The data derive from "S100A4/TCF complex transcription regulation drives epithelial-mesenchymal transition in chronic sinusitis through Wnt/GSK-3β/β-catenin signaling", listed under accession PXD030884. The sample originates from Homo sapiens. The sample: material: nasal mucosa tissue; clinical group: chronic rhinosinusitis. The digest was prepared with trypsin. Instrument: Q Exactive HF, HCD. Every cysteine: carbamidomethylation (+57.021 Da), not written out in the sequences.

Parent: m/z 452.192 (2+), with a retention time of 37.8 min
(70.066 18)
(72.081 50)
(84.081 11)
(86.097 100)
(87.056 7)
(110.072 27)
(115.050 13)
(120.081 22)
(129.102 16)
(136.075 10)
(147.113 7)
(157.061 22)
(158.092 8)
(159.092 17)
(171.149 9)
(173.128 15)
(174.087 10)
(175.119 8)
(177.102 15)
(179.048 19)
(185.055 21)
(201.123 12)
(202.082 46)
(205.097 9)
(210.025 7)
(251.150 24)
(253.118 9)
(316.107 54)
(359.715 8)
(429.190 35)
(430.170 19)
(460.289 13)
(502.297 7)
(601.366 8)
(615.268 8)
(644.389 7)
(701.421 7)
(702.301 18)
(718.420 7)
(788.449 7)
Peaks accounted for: {"y1 +C": 179.048, "y2 +H": 316.107, "y3 +L": 429.190, "y4 +W": 615.268, "y5 +S": 702.301, "b2 +SN": 202.082, "b2-NH3": 185.055, "a2": 174.087, "int(LH)": 251.150, "imm. L/I": 86.097, "imm. N": 87.056, "imm. H": 110.072, "imm. W": 159.092}
Assignment: SNSWLHC
Reliability: 0.99
Competing matches: -
Mods: only the fixed ones | Calculated mass: 902.3705 Da | Explained intensity: 53% | Backbone bonds with an ion: 5 of 6 | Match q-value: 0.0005 | Residues the ladder does not order: S1-N2